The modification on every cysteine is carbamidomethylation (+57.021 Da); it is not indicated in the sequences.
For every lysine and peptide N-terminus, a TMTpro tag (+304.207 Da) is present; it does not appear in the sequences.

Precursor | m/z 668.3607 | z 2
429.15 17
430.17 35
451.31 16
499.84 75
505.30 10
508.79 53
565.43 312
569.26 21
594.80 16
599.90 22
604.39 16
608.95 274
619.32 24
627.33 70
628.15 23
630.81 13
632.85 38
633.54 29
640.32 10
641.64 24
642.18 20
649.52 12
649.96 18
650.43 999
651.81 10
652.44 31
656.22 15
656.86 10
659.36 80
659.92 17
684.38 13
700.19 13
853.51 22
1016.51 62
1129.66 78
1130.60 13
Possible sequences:
#1 SFLGGSYLST [confident, 99%]
Modified residues: only the fixed ones | Formula: C55[13C]7H95N11[15N]2O19 | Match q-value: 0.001 | Protein match: Sugar ABC transporter, sugar-binding protein (KY5_1999c, A0A291Q6B2) | Taxon: Streptomyces formicae | Observed mass: 1334.707 Da | Specificity: one end was not made by the enzyme | Residues the ladder does not order: S1-L3, G5-S6, S9-T10
Matched peaks: 627.33 y6; 628.15 y6 13C; 652.44 b3; 659.36 parent-H2O 2+; 853.51 b6; 1016.51 b7; 1129.66 b8; 1130.60 b8 13C

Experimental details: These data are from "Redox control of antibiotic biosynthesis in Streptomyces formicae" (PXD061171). Sampled organism(s): Streptomyces formicae. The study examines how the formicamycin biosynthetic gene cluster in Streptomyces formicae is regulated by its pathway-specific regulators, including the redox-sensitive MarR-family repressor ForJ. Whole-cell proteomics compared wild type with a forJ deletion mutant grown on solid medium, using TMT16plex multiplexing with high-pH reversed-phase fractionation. Conditions of this sample: material: whole-cell biomass; medium: SFM agar; time: 5 days growth. The protein sample was treated with trypsin for digestion. Setup: Orbitrap Eclipse, CID. Fragments were measured at unit resolution, so match them within 0.5 m/z.